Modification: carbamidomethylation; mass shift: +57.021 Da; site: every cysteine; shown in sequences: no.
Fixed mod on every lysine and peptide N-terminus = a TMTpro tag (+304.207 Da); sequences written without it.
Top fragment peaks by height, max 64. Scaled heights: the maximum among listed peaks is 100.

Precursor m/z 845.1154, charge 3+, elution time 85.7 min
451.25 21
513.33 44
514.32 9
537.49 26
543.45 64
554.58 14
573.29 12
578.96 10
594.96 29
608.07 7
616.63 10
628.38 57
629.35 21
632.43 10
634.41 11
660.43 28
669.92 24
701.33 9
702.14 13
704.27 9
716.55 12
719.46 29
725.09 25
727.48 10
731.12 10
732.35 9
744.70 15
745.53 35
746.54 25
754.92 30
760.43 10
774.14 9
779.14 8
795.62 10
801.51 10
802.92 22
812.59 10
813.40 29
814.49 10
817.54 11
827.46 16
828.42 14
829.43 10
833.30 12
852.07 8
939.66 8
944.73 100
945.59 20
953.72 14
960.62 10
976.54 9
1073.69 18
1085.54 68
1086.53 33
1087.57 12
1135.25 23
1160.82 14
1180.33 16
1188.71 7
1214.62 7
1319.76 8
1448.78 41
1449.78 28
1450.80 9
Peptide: TLLITNIDMEPCTVDPQLR 99%
Modifications: only the fixed ones | Formula: C103[13C]7H186N26[15N]2O35S2 | Monoisotopic mass: 2532.3252 Da | Mass error: -0.3 ppm | Matched intensity: 55% | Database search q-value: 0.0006 | Protein: A-kinase anchor protein 11 (AKAP11, Q9UKA4)
Interpreted peaks: 513.33 (y4) | 514.32 (y4 M+1) | 543.45 (y9²⁺) | 608.07 (y10²⁺) | 628.38 (y5) | 629.35 (y5 M+1) | 632.43 (b3) | 660.43 (b9²⁺) | 725.09 (b10²⁺) | 727.48 (y6 or b4-H2O) | 731.12 (y12²⁺) | 745.53 (b4) | 779.14 (y13-NH3²⁺) | 828.42 (y7) | 944.73 (b14-H2O²⁺) | 953.72 (b14²⁺) | 960.62 (b6) | 1073.69 (b7) | 1085.54 (y9) | 1086.53 (y9 M+1) | 1180.33 (b18²⁺) | 1188.71 (b8) | 1214.62 (y10) | 1319.76 (b9) | 1448.78 (b10) | 1449.78 (b10 M+1)

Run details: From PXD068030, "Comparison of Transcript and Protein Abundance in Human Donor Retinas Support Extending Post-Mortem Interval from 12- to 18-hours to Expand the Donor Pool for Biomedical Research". The sample analysed here came from Homo sapiens. Experimental condition: material: retina (macular punch inferior to fovea); mixed in multiplex: post-mortem interval 12 h and 18 h, 7 donors; fraction: high pH fraction 26% acetonitrile. Protease: trypsin. MS instrument: Orbitrap Eclipse | fragmentation: CID. Expect fragment mass errors of up to 0.5 m/z.